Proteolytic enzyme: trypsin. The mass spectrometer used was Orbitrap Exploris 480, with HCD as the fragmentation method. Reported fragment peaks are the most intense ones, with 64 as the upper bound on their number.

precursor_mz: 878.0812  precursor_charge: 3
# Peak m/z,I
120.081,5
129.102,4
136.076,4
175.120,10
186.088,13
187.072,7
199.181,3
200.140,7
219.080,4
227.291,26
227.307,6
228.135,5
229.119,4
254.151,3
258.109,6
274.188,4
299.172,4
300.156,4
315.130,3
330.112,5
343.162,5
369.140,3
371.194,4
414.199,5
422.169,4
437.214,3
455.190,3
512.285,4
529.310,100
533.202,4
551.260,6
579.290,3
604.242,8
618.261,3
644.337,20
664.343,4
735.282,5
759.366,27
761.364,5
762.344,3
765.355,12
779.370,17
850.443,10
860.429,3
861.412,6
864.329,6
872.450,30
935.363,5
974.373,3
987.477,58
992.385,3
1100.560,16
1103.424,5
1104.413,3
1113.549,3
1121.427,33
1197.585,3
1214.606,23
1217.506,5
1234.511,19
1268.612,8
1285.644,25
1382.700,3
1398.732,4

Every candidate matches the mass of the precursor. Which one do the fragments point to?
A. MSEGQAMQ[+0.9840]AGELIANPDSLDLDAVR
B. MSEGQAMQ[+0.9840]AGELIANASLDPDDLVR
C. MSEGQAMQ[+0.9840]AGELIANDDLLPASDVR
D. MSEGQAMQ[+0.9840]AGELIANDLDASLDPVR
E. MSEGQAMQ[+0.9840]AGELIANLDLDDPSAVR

Candidate E: MSEGQAMQ[+0.9840]AGELIANLDLDDPSAVR.

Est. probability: 0.99
Interpreted peaks:
175.12,y1
274.19,y2
529.31,y5
644.34,y6
759.37,y7
872.45,y8
987.48,y9
1100.56,y10
1214.61,y11
1285.64,y12
1398.73,y13
219.08,b2
533.20,b5
604.24,b6
735.28,b7
864.33,b8
935.36,b9
992.39,b10
1121.43,b11
1234.51,b12
512.29,y5-NH3
1197.59,y11-NH3
1268.61,y12-NH3
330.11,b3-H2O
974.37,b10-H2O
1103.42,b11-H2O
186.09,int(GQ)
187.07,int(EG)
200.14,int(NL-CO)
228.14,int(NL)
229.12,int(LD)
258.11,int(Q[+0.9840]AG)
299.17,int(IAN)
300.16,int(GEL)
315.13,int(EGQ)
343.16,int(NLD)
371.19,int(AGEL)
414.20,int(ANLD)